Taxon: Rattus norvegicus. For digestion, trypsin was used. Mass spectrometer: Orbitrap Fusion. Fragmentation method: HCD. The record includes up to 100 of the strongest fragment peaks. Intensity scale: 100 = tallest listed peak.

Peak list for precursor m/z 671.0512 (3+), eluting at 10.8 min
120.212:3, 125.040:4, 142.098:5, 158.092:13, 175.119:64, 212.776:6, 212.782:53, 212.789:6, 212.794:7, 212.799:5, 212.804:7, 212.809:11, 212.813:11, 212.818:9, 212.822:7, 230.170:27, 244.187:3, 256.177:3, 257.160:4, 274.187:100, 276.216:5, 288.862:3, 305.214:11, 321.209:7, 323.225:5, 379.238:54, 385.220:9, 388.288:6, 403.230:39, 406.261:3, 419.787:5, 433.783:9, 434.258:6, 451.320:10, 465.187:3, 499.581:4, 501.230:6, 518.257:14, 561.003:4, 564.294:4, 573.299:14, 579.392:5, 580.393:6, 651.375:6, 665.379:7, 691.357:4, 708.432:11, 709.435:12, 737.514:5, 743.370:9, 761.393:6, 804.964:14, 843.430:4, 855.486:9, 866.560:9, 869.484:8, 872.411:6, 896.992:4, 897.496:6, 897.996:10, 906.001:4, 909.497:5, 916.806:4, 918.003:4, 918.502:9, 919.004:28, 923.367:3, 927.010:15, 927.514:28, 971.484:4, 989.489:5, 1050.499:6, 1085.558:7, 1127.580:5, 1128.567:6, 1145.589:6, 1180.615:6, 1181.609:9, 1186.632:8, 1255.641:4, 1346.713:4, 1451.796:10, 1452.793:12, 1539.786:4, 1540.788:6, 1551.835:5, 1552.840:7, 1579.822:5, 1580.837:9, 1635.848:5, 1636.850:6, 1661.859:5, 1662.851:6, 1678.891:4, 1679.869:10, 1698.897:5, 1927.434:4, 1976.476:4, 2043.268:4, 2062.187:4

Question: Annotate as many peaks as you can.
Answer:
ion	m/z
y1	175.119
y2	274.187
y3	403.230
y4	518.257
y6	761.393
y10	1145.589
y10^2	573.299
b1	737.514
b2	866.560
b2^2	433.783
b9^2	804.964
b10^2	869.484
y1-NH3	158.092
y2-H2O	256.177
y2-NH3	257.160
y3-H2O	385.220
y4-NH3	501.230
y7-NH3	843.430
y10-H2O	1127.580
y10-NH3	1128.567
y10-H2O^2	564.294
parent-NH3^3	665.379
cleaved tag	305.214

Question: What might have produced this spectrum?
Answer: [TMTpro]-K[TMTpro]EPSTVSRDEVR - confident

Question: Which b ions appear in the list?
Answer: b1, b2, b9 and b10.